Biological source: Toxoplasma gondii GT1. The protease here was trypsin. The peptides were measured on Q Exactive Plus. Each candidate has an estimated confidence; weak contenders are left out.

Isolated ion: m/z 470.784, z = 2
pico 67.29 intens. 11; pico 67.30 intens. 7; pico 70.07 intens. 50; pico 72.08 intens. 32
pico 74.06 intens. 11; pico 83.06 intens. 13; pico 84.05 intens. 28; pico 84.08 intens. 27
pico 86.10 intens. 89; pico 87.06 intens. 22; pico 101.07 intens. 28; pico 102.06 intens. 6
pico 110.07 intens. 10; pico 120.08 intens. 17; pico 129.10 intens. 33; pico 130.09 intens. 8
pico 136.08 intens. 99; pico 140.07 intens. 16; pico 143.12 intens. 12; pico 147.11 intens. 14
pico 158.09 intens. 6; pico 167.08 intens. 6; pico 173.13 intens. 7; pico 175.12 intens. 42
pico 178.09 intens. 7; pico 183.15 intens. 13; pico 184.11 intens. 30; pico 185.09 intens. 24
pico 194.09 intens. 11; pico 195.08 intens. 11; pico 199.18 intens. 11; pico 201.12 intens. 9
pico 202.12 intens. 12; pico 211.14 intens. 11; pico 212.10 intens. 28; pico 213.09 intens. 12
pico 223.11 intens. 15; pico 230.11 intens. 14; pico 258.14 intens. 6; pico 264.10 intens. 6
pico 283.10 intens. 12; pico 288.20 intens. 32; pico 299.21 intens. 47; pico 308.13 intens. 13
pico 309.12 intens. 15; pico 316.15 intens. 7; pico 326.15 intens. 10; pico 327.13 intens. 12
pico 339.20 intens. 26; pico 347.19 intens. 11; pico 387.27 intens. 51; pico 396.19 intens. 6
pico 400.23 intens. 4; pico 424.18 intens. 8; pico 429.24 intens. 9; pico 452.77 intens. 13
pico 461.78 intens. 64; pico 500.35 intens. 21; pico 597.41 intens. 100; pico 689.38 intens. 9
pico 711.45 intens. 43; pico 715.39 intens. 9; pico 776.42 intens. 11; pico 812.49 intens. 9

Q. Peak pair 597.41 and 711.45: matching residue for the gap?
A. The step is 114.04; asparagine (N) has residue mass 114.04 and matches it.

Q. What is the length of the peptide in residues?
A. 8 amino acid residues.

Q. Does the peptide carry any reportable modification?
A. None to report.

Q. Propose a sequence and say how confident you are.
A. QTNPLVIR, 99%

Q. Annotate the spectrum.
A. {"y5": 597.41, "Imm-L/I": 86.10, "prec-H2O++": 461.78, "y3": 387.27, "Imm-P": 70.07, "y5++": 299.21, "y6": 711.45, "y1": 175.12, "y2": 288.20, "Imm-V": 72.08, "b2-H2O": 212.10, "Imm-Q-NH3": 84.05, "a1": 101.07, "Imm-N": 87.06, "y4": 500.35, "b2": 230.11, "int. PL-CO": 183.15, "b2-NH3": 213.09, "b3-NH3": 327.13, "a2": 202.12, "Imm-T": 74.06, "int. PL": 211.14, "b3-H2O": 326.15, "y7": 812.49, "b4-NH3": 424.18, "y1-NH3": 158.09}

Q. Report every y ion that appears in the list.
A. y1, y2, y3, y4, y5, y6 and y7.